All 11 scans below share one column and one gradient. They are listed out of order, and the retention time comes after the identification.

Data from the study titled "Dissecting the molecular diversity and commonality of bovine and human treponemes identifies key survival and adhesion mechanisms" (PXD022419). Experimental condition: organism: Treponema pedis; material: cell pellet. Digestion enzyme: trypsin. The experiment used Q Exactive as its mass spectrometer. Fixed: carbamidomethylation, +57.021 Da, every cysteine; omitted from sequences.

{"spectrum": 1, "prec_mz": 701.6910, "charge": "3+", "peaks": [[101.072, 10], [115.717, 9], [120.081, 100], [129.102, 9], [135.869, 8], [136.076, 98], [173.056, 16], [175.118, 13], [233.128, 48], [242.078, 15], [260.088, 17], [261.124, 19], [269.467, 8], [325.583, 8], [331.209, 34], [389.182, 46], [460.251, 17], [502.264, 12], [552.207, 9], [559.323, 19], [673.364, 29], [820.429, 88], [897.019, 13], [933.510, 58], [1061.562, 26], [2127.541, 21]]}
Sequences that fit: {"DGSYFVLPYQLFNVEGVR": "99%"}
Fragment annotation: 101.072 -> Q immonium, 120.081 -> F immonium, 136.076 -> Y immonium, 173.056 -> b2, 175.118 -> y1, 233.128 -> int. PY-CO, 242.078 -> b3-H2O, 260.088 -> b3, 261.124 -> int. PY, 331.209 -> y3, 389.182 -> int. PYQ, 460.251 -> y4, 502.264 -> int. LPYQ, 552.207 -> b5-H2O, 559.323 -> y5, 673.364 -> y6, 820.429 -> y7, 933.510 -> y8, 1061.562 -> y9
Recorded at 81.9 min

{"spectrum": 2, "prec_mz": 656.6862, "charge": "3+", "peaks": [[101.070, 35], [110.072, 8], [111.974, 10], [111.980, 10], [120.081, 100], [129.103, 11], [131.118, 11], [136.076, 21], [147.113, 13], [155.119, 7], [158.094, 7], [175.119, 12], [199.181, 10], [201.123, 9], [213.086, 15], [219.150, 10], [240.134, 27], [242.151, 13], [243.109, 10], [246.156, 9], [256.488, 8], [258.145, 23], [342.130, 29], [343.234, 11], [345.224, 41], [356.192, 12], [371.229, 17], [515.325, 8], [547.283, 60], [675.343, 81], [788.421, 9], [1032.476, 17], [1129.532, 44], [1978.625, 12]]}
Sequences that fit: {"ASVILQNLPDEIQSDVAR": "99%"}
Fragment annotation: 101.070 -> Q immonium, 158.094 -> y1-NH3, 175.119 -> y1, 213.086 -> int. PD, 240.134 -> b3-H2O, 242.151 -> int. LQ, 243.109 -> int. QN, 246.156 -> y2, 258.145 -> b3, 342.130 -> int. PDE, 343.234 -> a4, 345.224 -> y3, 356.192 -> int. LQN, 371.229 -> b4, 547.283 -> y5, 675.343 -> y6, 788.421 -> y7
Recorded at 58.1 min

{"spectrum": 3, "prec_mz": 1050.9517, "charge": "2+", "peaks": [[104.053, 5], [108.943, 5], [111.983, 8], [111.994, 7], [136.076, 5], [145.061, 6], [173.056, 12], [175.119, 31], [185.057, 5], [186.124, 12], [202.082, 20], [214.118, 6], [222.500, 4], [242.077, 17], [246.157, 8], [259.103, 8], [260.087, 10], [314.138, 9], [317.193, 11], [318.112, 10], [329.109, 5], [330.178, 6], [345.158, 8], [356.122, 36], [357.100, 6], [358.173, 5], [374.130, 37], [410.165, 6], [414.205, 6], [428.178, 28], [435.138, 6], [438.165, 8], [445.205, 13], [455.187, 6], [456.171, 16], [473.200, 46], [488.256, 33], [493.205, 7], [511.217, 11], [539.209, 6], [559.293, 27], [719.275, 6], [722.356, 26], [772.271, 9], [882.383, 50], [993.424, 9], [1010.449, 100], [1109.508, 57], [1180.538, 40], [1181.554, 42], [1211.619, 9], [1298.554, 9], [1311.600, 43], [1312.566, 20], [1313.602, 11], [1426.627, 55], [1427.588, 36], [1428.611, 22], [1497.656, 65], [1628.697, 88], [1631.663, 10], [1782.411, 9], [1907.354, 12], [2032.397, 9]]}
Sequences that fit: {"DGSNVMADMAVQCYAGNAAR": "99%"}
Fragment annotation: 104.053 -> M immonium, 136.076 -> Y immonium, 145.061 -> a2, 173.056 -> b2, 175.119 -> y1, 186.124 -> int. NV-CO, 202.082 -> int. SN, 214.118 -> int. NV, 242.077 -> b3-H2O, 246.157 -> y2, 259.103 -> int. GSN, 260.087 -> b3, 317.193 -> y3, 318.112 -> int. MAD, 345.158 -> int. NVM, 356.122 -> b4-H2O, 357.100 -> b4-NH3, 358.173 -> int. GSNV, 374.130 -> b4, 414.205 -> y4-NH3, 445.205 -> a5, 455.187 -> b5-H2O, 456.171 -> b5-NH3, 473.200 -> b5, 488.256 -> y5, 559.293 -> y6, 722.356 -> y7, 882.383 -> y8, 993.424 -> y19²⁺, 1010.449 -> y9, 1109.508 -> y10, 1180.538 -> y11, 1311.600 -> y12, 1426.627 -> y13, 1497.656 -> y14, 1628.697 -> y15
Recorded at 52.3 min

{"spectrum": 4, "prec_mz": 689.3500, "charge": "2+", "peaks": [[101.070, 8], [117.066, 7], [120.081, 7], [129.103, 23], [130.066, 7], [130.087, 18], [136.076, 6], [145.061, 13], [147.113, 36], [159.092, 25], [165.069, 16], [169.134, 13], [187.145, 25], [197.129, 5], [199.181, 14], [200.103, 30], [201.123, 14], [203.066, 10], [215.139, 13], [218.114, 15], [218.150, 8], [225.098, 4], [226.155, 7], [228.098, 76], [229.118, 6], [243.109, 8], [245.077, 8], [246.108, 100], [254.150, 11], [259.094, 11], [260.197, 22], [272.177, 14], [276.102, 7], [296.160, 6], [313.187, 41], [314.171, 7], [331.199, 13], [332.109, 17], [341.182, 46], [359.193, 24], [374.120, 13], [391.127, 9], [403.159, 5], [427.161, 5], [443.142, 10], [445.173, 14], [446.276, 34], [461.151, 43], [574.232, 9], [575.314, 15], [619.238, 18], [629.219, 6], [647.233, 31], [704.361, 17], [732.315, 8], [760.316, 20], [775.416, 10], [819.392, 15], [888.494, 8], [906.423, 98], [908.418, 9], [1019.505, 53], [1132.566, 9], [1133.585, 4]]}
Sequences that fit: {"SGTLISDEEWIK": "99%"}
Fragment annotation: 117.066 -> a2, 129.103 -> y1-H2O, 130.087 -> y1-NH3, 145.061 -> b2, 147.113 -> y1, 159.092 -> W immonium, 187.145 -> int. TL-CO, 197.129 -> int. TL-H2O, 201.123 -> int. IS, 203.066 -> int. SD, 215.139 -> int. TL, 218.114 -> a3, 228.098 -> b3-H2O, 245.077 -> int. DE, 246.108 -> b3, 259.094 -> int. EE, 260.197 -> y2, 331.199 -> a4, 332.109 -> int. SDE, 341.182 -> b4-H2O, 359.193 -> b4, 374.120 -> int. DEE, 427.161 -> int. EEW-H2O, 445.173 -> int. EEW, 446.276 -> y3, 461.151 -> int. SDEE, 575.314 -> y4, 704.361 -> y5, 819.392 -> y6, 906.423 -> y7, 1019.505 -> y8
Recorded at 49.5 min

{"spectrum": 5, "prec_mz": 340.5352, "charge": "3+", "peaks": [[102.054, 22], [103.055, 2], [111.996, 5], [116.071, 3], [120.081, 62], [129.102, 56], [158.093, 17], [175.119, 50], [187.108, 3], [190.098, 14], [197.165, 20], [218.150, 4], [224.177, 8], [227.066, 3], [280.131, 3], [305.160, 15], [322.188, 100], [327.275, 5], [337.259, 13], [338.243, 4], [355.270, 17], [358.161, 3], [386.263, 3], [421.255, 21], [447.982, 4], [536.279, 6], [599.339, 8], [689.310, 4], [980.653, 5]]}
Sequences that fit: {"KLIEDVFR": "99%"}
Fragment annotation: 102.054 -> E immonium, 120.081 -> F immonium, 158.093 -> y1-NH3, 175.119 -> y1, 224.177 -> b2-H2O, 305.160 -> y2-NH3, 322.188 -> y2, 327.275 -> a3, 337.259 -> b3-H2O, 338.243 -> b3-NH3, 355.270 -> b3, 358.161 -> int. IED, 421.255 -> y3, 536.279 -> y4, 599.339 -> b5
Recorded at 43.1 min

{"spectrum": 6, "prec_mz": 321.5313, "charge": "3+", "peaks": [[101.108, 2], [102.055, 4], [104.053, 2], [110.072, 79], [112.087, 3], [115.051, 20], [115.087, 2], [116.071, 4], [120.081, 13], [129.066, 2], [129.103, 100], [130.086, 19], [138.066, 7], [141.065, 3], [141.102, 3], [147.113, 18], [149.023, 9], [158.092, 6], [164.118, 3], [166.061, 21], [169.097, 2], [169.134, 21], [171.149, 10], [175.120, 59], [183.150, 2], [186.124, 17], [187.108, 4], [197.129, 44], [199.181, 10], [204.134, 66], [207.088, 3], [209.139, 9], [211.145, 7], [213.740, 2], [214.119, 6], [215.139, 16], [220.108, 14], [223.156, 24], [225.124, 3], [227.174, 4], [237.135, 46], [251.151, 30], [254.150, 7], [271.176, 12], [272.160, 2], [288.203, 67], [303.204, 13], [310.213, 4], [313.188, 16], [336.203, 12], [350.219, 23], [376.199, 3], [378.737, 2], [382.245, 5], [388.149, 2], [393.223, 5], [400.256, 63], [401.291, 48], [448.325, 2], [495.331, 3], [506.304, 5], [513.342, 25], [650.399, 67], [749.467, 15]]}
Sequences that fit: {"GGVVHLPVGK": "99%"}
Fragment annotation: 101.108 -> K immonium, 110.072 -> H immonium, 115.051 -> b2, 129.103 -> y1-H2O, 130.086 -> y1-NH3, 147.113 -> y1, 186.124 -> a3, 187.108 -> y2-NH3, 204.134 -> y2, 214.119 -> b3, 254.150 -> int. PVG, 303.204 -> y3, 310.213 -> int. LPV, 313.188 -> b4, 336.203 -> int. VVH, 350.219 -> int. VHL, 382.245 -> y4-H2O, 393.223 -> int. GVVH, 400.256 -> y4, 513.342 -> y5, 650.399 -> y6, 749.467 -> y7
Recorded at 31.4 min

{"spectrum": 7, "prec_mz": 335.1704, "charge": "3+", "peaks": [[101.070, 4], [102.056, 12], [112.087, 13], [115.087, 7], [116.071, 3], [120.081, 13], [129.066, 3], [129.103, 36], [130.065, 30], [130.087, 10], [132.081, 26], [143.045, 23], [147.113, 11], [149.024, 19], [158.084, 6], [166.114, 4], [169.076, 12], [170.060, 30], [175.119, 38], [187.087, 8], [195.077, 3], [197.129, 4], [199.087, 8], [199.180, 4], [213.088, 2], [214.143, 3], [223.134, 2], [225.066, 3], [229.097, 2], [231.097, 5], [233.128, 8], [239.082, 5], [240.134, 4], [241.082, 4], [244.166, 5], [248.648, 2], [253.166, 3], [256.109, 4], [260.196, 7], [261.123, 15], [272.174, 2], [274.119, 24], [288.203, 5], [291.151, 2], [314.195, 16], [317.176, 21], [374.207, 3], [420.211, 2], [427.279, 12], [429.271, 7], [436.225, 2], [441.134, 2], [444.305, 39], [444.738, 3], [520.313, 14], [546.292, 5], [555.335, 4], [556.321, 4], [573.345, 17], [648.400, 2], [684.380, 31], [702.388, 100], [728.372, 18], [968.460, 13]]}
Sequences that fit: {"DWEELRR": "99%"}
Fragment annotation: 102.056 -> E immonium, 112.087 -> R-NH3 immonium, 166.114 -> y2²⁺, 175.119 -> y1, 214.143 -> y3-NH3²⁺, 274.119 -> a2, 314.195 -> y2-NH3, 427.279 -> y3-NH3, 436.225 -> y6-NH3²⁺, 444.305 -> y3, 444.738 -> y6²⁺, 555.335 -> y4-H2O, 556.321 -> y4-NH3, 573.345 -> y4, 684.380 -> y5-H2O, 702.388 -> y5
Recorded at 30.4 min

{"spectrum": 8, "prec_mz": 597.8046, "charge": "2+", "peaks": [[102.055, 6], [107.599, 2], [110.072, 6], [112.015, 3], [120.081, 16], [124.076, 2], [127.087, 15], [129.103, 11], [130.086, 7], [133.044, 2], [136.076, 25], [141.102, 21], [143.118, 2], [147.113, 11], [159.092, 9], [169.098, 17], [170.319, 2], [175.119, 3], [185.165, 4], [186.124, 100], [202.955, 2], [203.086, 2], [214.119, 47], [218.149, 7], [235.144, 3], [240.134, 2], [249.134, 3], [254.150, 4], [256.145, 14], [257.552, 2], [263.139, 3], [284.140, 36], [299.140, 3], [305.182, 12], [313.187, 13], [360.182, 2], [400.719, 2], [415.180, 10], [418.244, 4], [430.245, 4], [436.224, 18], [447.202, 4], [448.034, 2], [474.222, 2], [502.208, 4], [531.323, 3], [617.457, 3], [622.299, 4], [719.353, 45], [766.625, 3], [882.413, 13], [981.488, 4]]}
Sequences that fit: {"NVVYPWMSAK": "99%"}
Fragment annotation: 129.103 -> y1-H2O, 130.086 -> y1-NH3, 136.076 -> Y immonium, 147.113 -> y1, 159.092 -> W immonium, 186.124 -> a2, 214.119 -> b2, 218.149 -> y2, 235.144 -> int. VY-CO, 256.145 -> int. PW-CO, 263.139 -> int. VY, 284.140 -> int. PW, 305.182 -> y3, 313.187 -> b3, 360.182 -> y6²⁺, 415.180 -> int. PWM, 436.224 -> y4, 447.202 -> int. YPW, 502.208 -> int. PWMS, 622.299 -> y5, 719.353 -> y6, 882.413 -> y7, 981.488 -> y8
Recorded at 46.7 min

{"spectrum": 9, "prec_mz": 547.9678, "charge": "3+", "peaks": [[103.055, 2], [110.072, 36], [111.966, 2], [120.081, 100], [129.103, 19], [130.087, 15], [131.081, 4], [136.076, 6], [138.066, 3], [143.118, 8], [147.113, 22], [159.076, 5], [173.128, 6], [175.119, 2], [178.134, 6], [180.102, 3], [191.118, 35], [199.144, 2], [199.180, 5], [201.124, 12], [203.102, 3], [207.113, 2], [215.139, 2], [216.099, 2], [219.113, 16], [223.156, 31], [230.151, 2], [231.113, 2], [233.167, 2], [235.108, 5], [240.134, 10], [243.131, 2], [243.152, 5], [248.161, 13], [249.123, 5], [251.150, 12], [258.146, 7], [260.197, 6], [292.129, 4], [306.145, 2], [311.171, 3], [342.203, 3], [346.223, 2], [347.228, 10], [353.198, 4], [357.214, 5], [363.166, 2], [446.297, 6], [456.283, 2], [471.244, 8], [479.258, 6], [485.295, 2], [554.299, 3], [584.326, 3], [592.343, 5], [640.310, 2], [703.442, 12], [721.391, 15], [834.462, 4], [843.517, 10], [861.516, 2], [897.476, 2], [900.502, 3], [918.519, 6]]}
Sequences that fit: {"AFISGFTGSAGTVVVTK": "99%"}
Fragment annotation: 120.081 -> F immonium, 129.103 -> y1-H2O, 130.087 -> y1-NH3, 131.081 -> int. TG-CO, 147.113 -> y1, 159.076 -> int. TG, 173.128 -> int. IS-CO, 191.118 -> a2, 199.144 -> int. VV, 201.124 -> int. IS, 215.139 -> y4-NH3²⁺, 216.099 -> int. GSA, 219.113 -> b2, 230.151 -> y2-H2O, 231.113 -> int. FT-H2O, 240.134 -> int. ISG-H2O, 248.161 -> y2, 249.123 -> int. FT, 258.146 -> int. ISG, 292.129 -> int. SGF, 306.145 -> int. GFT, 347.228 -> y3, 357.214 -> int. GTVV, 363.166 -> int. GFTG, 446.297 -> y4, 703.442 -> y7, 861.516 -> y9, 918.519 -> y10
Probable co-eluting peptide: HILDIELLK, charge 2, m/z 547.34; its peaks: 251.150 -> b2, 260.197 -> y2, 479.258 -> b4, 592.343 -> b5, 721.391 -> b6, 843.517 -> y7
Recorded at 51.0 min

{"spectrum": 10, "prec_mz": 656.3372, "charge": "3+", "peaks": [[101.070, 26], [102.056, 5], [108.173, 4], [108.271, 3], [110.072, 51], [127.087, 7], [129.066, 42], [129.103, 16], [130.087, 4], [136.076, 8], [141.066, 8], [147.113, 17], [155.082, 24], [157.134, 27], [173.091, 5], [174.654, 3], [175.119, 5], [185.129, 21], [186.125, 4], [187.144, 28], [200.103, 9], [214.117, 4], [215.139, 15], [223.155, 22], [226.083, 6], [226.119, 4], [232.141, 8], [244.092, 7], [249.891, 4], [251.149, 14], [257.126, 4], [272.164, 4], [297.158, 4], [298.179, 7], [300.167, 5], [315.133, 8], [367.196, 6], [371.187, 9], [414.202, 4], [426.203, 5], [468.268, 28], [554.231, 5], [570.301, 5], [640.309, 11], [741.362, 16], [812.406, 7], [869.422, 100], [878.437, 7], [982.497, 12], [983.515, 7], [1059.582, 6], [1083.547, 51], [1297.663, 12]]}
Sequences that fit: {"GAAGAENVTITIGATGDVHGR": "99%"}
Fragment annotation: 101.070 -> a2, 102.056 -> E immonium, 110.072 -> H immonium, 129.066 -> b2, 155.082 -> int. AT-H2O, 173.091 -> int. AT, 175.119 -> y1, 186.125 -> int. NV-CO, 187.144 -> int. TI-CO, 200.103 -> b3, 214.117 -> int. NV, 215.139 -> int. TI, 226.083 -> int. EN-H2O, 232.141 -> y2, 244.092 -> int. EN, 257.126 -> b4, 315.133 -> int. AEN, 371.187 -> y7²⁺, 426.203 -> y9-H2O²⁺, 468.268 -> y4, 554.231 -> b7-NH3, 640.309 -> y6, 741.362 -> y7, 812.406 -> y8, 869.422 -> y9, 982.497 -> y10, 1083.547 -> y11, 1297.663 -> y13
Recorded at 37.5 min

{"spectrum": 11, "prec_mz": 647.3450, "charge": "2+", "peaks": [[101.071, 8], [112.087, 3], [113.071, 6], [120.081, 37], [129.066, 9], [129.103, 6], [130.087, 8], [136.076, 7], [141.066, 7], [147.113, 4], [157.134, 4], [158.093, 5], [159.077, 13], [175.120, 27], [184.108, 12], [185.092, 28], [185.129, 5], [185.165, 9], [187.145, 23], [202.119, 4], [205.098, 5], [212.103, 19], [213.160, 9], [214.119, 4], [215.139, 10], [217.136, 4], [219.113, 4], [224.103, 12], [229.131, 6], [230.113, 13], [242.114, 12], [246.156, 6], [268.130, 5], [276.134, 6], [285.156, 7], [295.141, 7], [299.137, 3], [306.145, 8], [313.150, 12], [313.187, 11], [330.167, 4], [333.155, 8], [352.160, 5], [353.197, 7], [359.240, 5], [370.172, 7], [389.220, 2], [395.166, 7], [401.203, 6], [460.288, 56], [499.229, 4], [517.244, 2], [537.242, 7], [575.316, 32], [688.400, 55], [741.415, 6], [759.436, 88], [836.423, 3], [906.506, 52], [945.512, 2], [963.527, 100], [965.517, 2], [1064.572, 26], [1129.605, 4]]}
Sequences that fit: {"AGTTGFALDTLAR": "99%"}
Fragment annotation: 101.071 -> a2, 112.087 -> R-NH3 immonium, 120.081 -> F immonium, 129.066 -> b2, 141.066 -> int. GT-H2O, 157.134 -> int. AL-CO, 158.093 -> y1-NH3, 159.077 -> int. GT, 175.120 -> y1, 185.129 -> int. AL, 187.145 -> int. TL-CO, 202.119 -> a3, 205.098 -> int. GF, 212.103 -> b3-H2O, 215.139 -> int. TL, 219.113 -> int. FA, 229.131 -> y2-NH3, 230.113 -> b3, 246.156 -> y2, 276.134 -> int. GFA, 306.145 -> int. TGF, 313.150 -> b4-H2O, 330.167 -> int. LDT, 359.240 -> y3, 370.172 -> b5-H2O, 389.220 -> int. GFAL, 401.203 -> int. ALDT, 460.288 -> y4, 517.244 -> b6-H2O, 575.316 -> y5, 688.400 -> y6, 759.436 -> y7, 906.506 -> y8, 945.512 -> y9-H2O, 963.527 -> y9, 1064.572 -> y10
Recorded at 47.2 min